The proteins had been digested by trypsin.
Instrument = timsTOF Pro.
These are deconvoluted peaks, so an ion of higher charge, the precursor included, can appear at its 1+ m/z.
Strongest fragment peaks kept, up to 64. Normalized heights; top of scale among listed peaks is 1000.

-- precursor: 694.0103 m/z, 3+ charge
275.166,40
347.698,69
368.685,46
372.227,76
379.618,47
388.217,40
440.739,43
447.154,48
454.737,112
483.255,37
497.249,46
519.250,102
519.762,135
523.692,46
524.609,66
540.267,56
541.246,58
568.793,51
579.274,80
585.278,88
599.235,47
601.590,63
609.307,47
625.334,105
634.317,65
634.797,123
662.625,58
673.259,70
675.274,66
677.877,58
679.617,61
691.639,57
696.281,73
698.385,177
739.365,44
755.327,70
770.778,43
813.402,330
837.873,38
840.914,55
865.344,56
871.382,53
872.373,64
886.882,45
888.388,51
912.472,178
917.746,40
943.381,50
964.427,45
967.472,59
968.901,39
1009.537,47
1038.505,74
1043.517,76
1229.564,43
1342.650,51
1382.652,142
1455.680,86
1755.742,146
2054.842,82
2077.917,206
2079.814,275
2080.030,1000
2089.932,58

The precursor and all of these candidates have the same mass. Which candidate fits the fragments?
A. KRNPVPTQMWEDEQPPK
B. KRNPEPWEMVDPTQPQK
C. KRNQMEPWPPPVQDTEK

KRNPEPWEMVDPTQPQK, candidate B. Counting the matched b and y ions gives 1 for A, 12 for B and 1 for C.

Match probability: 99%
Ion assignments: 2080.030 -> prec; 813.402 -> y7; 912.472 -> y8; 698.385 -> y6; 1382.652 -> b11; 454.737 -> b7++; 625.334 -> b5; 1455.680 -> y12; 372.227 -> y3; 1043.517 -> y9; 634.317 -> b10++; 967.472 -> b16++; 275.166 -> y2; 483.255 -> y4-NH3